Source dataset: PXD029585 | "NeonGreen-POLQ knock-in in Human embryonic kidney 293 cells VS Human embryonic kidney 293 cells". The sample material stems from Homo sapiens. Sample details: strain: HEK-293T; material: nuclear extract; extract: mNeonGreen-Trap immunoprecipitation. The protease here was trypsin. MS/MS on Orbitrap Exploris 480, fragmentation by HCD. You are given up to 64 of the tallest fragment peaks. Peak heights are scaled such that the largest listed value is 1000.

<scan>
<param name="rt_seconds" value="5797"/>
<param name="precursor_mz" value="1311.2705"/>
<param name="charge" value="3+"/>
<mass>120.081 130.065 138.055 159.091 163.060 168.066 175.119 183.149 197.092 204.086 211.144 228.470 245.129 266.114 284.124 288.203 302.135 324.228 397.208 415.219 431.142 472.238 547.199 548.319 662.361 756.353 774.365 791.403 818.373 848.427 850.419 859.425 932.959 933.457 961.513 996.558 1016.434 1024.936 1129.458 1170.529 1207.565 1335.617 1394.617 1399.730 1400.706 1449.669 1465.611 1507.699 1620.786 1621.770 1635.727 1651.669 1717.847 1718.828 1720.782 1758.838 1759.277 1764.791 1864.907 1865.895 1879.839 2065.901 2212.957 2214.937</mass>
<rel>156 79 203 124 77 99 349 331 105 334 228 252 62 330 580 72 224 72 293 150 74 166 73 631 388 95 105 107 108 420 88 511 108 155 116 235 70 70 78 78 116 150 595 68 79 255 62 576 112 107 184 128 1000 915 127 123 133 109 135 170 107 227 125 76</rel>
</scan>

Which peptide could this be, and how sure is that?
(+42.01)-ATSLGSNTYNRQNWEDADFPILCQTCLGENPYIR (high, 99%)

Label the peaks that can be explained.
  175.119 y1
  288.203 y2
  548.319 y4
  662.361 y5
  791.403 y6
  848.427 y7
  961.513 y8
  1759.277 y30++
  302.135 b3
  415.219 b4
  472.238 b5
  774.365 b8
  1207.565 b11
  1335.617 b12
  1449.669 b13
  1635.727 b14
  818.373 b14++
  1764.791 b15
  1879.839 b16
  2065.901 b18
  2212.957 b19
  197.092 b2-H2O
  284.124 b3-H2O
  397.208 b4-H2O
  756.353 b8-H2O
  1024.936 b18-NH3++
  183.149 int PI-CO
  211.144 int PI
  245.129 int FP
  324.228 int PIL
  431.142 int EDAD
  120.081 immonium F
  159.091 immonium W

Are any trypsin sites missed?
1 found, after R11.